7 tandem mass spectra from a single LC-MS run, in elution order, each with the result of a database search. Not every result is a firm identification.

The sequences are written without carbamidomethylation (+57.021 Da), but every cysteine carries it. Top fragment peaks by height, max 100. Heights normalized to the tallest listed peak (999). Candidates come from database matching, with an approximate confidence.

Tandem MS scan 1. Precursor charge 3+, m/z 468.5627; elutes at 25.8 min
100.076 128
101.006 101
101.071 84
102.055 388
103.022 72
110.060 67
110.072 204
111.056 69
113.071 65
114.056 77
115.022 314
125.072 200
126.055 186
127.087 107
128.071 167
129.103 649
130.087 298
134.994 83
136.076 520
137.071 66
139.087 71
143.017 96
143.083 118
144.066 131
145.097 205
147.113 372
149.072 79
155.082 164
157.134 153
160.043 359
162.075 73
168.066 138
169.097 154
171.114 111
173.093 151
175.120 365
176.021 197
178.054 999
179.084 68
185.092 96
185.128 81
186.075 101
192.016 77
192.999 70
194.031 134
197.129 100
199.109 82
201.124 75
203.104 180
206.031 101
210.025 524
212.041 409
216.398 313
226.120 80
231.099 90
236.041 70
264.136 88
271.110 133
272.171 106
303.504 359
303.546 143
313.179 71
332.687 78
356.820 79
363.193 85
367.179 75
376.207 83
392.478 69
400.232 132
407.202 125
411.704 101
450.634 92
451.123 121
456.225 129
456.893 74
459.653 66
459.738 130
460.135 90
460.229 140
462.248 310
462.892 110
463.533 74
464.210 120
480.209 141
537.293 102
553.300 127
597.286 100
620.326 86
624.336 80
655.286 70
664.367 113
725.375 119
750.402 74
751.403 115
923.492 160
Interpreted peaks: nothing assigned
ID: not identified

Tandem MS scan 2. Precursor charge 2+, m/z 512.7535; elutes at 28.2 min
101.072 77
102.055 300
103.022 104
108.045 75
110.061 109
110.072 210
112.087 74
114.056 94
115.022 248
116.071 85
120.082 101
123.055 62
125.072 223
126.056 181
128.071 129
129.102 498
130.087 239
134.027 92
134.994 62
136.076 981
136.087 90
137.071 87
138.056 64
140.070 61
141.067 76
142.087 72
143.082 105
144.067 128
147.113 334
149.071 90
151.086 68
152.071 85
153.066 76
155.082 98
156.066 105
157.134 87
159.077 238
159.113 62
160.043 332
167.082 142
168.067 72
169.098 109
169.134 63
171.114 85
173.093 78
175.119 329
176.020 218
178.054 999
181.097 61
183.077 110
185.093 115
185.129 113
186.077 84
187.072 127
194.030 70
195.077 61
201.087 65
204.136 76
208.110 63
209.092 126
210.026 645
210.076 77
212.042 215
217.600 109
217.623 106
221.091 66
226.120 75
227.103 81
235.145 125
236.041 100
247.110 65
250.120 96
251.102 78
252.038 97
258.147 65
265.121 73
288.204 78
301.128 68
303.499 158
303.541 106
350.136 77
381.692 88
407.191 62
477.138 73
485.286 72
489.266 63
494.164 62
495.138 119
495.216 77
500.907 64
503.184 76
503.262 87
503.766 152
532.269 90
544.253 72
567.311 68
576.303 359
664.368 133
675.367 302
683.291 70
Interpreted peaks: nothing assigned
ID: not identified

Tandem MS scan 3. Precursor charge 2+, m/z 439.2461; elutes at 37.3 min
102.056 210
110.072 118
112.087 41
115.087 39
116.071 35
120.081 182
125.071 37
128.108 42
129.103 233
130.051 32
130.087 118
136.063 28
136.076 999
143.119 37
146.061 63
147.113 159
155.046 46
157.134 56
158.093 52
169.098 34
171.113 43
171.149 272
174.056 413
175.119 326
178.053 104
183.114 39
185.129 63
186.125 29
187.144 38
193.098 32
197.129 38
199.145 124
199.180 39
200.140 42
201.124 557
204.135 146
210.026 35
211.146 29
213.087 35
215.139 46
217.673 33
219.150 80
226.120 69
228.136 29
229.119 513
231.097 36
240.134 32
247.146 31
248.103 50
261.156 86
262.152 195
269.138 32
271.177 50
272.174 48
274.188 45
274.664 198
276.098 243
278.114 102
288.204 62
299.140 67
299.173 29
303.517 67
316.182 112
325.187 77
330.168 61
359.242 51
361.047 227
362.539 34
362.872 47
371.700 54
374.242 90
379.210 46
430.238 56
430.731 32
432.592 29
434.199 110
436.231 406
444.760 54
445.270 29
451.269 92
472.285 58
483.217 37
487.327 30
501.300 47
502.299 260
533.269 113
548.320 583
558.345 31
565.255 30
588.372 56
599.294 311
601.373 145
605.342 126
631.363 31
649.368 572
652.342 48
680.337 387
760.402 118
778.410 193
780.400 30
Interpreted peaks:
102.056 imm. E
112.087 imm. R-NH3
120.081 imm. F
158.093 y1-NH3
175.119 y1
201.124 a2
229.119 b2
274.188 y2
316.182 y5-H2O 2+
325.187 y5 2+
430.238 precursor-H2O 2+
430.731 precursor-NH3 2+
502.299 y4
631.363 y5-H2O
649.368 y5
760.402 y6-H2O
778.410 y6
ID: VEFDIVR 20% or EVFDIVR 10%

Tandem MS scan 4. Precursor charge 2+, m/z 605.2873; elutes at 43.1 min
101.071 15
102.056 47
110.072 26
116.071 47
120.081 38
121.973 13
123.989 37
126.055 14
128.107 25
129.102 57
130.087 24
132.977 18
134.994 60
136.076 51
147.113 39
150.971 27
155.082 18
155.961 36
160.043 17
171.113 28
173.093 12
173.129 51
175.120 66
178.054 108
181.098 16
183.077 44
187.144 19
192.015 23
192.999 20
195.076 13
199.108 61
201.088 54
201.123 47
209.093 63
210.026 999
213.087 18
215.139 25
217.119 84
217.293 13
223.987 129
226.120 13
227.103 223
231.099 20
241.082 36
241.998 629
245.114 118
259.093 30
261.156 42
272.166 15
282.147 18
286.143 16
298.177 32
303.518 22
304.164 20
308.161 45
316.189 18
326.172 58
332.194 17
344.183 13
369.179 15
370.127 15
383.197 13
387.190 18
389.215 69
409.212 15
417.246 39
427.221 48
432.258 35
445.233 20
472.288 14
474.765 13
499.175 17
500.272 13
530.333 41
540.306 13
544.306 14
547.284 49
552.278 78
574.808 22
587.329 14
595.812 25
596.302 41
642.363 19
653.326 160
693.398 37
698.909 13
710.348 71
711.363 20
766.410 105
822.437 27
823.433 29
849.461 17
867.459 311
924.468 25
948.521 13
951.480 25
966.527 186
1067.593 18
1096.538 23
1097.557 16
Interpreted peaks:
102.056 a1
136.076 imm. Y
175.120 y1
231.099 a2
241.082 b2-H2O
259.093 b2
304.164 y2
370.127 b3-H2O
417.246 y3
499.175 b4-H2O
530.333 y4
693.398 y5
822.437 y6
951.480 y7
ID: EEEEYLLER 90%
Modified residues: none; Backbone bonds with an ion: 7 of 8
Likely also present: IGDTLYDGSLR/2 at m/z 605.31, with b2 171.113, b3 286.143, b4 387.190, y4 432.258, b5 500.272, y5 547.284, y6 710.348, y7 823.433, y10 1096.538

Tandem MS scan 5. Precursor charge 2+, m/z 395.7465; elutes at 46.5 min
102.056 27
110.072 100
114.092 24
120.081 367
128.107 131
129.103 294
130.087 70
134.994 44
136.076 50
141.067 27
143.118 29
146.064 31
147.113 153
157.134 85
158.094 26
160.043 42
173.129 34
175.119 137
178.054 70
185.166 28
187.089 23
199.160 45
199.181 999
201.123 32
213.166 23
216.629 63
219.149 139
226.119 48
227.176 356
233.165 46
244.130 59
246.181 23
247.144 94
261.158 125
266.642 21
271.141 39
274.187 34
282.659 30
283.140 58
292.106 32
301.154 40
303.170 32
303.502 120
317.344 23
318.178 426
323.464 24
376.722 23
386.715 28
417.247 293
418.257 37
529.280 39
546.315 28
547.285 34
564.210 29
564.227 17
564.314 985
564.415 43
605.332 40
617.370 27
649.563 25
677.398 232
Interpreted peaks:
120.081 imm. F
129.103 y1-H2O
130.087 y1-NH3
147.113 y1
199.181 a2
219.149 internal-FV-CO
227.176 b2
244.130 y2-NH3
247.144 internal-FV
261.158 y2
271.141 internal-VGN
282.659 y5 2+
301.154 y3-NH3
318.178 y3
417.247 y4
547.285 y5-NH3
564.314 y5
677.398 y6
ID: LLFVGNK 95%
Modified residues: none; Backbone bonds with an ion: 6 of 6

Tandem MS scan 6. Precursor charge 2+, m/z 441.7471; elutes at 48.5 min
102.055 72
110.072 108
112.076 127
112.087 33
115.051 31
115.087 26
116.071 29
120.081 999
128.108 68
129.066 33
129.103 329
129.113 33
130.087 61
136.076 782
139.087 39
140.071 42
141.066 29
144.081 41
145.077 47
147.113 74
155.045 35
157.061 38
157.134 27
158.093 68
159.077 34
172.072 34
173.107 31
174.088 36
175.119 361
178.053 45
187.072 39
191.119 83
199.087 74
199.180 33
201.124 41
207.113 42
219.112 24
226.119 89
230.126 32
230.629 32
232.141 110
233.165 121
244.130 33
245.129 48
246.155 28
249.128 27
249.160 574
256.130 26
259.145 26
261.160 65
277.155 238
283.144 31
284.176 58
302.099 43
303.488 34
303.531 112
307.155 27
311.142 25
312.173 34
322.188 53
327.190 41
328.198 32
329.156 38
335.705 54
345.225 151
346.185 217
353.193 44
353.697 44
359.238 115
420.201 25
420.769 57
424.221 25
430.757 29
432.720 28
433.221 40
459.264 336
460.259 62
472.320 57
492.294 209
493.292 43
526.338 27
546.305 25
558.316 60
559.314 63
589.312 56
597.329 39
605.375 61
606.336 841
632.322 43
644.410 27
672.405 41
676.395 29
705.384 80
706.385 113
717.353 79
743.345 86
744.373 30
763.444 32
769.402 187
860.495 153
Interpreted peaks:
112.087 imm. R-NH3
120.081 imm. F
129.066 internal-AG
129.113 imm. R
136.076 imm. Y
158.093 y1-NH3
175.119 y1
191.119 internal-FA-CO
219.112 internal-FA
232.141 y2
249.160 a2
259.145 b2-H2O
277.155 b2
283.144 internal-YF-CO
311.142 internal-YF
424.221 b3
459.264 y5
589.312 y6-NH3
606.336 y6
769.402 y7
ID: LYFAGVGR 45%

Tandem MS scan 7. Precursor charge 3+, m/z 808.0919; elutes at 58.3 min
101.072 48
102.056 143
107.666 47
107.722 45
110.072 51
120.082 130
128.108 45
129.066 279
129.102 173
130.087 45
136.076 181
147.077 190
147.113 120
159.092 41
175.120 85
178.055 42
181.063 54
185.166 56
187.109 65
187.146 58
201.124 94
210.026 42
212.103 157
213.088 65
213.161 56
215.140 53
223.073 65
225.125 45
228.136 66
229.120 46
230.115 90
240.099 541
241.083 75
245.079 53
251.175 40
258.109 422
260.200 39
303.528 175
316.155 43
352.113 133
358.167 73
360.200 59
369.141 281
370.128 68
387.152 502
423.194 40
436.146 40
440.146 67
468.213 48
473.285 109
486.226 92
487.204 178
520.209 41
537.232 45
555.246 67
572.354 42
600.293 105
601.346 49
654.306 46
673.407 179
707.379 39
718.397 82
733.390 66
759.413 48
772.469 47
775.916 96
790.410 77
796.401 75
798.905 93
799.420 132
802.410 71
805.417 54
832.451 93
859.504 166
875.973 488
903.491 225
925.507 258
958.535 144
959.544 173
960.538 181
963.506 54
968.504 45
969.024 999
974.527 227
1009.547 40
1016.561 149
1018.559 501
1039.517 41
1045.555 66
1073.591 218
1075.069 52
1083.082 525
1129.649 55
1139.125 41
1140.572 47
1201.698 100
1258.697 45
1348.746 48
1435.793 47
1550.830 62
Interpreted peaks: nothing assigned
ID: no reliable match

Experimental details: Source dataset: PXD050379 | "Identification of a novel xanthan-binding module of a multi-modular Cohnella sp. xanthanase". The biological material was derived from Cohnella sp. Sample details: strain: 56 VKM B-36720; genome: JAZDQE000000000; material: culture supernatant (secretome); extract: in-gel tryptic digest. Digested with trypsin. MS2 spectra: HCD, acquired on Q Exactive HF.